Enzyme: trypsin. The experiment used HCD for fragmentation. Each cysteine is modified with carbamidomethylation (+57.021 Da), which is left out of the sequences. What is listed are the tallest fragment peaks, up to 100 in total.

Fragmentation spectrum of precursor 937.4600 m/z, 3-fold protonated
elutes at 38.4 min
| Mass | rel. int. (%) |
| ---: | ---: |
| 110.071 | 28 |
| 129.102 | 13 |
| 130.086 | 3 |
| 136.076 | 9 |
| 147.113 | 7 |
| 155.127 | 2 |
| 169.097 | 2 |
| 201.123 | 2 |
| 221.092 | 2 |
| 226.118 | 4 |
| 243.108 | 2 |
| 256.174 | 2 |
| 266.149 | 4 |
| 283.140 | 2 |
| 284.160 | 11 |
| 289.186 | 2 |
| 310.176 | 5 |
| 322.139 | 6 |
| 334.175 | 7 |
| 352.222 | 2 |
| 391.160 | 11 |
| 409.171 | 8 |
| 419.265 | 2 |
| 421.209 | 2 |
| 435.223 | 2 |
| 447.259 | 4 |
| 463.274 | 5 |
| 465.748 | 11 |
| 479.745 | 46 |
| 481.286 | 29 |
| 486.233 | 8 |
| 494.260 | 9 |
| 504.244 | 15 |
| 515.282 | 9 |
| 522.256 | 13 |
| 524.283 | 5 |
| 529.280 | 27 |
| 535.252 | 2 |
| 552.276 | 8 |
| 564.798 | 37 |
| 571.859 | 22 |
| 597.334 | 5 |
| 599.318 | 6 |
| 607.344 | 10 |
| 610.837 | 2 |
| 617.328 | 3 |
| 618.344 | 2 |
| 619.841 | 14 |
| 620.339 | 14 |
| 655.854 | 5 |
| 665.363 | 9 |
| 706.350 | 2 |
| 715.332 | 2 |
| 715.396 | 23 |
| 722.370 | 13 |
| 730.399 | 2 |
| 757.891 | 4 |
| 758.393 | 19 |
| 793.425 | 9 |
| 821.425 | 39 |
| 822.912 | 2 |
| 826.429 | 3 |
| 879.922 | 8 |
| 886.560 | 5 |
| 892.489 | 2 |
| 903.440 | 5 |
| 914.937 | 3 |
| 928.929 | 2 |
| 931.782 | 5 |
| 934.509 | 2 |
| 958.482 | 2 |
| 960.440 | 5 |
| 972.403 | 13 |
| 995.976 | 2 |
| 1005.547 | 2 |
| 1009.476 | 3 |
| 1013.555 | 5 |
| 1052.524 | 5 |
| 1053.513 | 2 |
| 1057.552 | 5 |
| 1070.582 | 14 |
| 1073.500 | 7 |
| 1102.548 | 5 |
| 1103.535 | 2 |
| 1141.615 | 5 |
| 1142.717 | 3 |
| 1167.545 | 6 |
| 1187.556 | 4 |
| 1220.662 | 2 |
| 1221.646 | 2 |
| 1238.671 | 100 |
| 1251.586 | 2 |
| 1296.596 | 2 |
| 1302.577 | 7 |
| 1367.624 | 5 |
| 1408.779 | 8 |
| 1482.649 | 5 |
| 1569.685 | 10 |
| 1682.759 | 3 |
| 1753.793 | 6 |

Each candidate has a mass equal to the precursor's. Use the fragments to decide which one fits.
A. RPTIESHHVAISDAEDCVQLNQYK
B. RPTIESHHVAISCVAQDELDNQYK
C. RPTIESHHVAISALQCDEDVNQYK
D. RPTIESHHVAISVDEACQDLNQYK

Answer A: RPTIESHHVAISDAEDCVQLNQYK.

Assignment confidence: highly likely
Fragment ions:
110.071  imm(H)
129.102  y1-H2O
130.086  y1-NH3
136.076  imm(Y)
147.113  y1
310.176  y2
334.175  b6-NH3(2+)
421.209  y3-NH3
479.745  b8(2+)
529.280  b9(2+)
535.252  y4-NH3
552.276  y4
564.798  b10(2+)
597.334  b5
655.854  b12-H2O(2+)
665.363  y5
722.370  b13(2+)
757.891  b14(2+)
793.425  y6
821.425  b7
879.922  b16(2+)
892.489  y7
931.782  p-NH3(3+)
958.482  b8
1009.476  b18(2+)
1052.524  y8
1057.552  b9
1073.500  b19(2+)
1167.545  y9
1296.596  y10
1367.624  y11
1482.649  y12
1569.685  y13
1682.759  y14
1753.793  y15